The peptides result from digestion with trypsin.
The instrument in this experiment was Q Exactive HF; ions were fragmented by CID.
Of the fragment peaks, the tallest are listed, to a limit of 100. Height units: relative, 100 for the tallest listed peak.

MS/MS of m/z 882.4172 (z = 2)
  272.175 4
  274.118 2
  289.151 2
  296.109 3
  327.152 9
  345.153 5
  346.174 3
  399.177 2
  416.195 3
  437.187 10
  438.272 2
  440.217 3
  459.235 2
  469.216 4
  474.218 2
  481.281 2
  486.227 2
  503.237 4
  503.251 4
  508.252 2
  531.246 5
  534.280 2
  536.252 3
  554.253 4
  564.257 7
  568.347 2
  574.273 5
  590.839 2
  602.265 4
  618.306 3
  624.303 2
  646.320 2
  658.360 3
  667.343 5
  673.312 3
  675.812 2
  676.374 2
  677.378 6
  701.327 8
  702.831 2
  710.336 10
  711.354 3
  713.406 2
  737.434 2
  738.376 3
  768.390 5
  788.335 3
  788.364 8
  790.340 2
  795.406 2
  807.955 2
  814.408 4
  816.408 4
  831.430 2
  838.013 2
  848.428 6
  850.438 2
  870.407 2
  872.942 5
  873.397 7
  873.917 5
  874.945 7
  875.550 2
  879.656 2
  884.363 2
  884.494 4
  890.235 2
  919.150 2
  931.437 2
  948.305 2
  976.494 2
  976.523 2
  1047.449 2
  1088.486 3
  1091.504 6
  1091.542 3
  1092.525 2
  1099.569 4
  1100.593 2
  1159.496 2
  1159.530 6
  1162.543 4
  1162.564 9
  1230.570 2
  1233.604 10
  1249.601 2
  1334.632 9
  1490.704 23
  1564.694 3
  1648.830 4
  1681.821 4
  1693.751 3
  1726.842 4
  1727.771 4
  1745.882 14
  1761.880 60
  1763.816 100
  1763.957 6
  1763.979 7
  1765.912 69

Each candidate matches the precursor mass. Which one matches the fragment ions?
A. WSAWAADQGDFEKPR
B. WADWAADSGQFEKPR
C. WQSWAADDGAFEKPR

Chosen: A (WSAWAADQGDFEKPR). Ion matches (b and y): 15 for A, 2 for B and 2 for C.

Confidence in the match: very strong
What each peak is: 272.175 (y2), 274.118 (b2), 327.152 (b3-H2O), 345.153 (b3), 503.237 (a4), 531.246 (b4), 574.273 (a5), 602.265 (b5), 658.360 (y5-H2O), 673.312 (b6), 676.374 (y5), 701.327 (y12-H2O^2+), 710.336 (y12^2+), 788.335 (b7), 848.428 (y7), 873.397 (precursor-H2O^2+), 976.494 (y8), 1091.504 (y9), 1162.543 (y10), 1233.604 (y11), 1490.704 (y13), 1763.816 (precursor)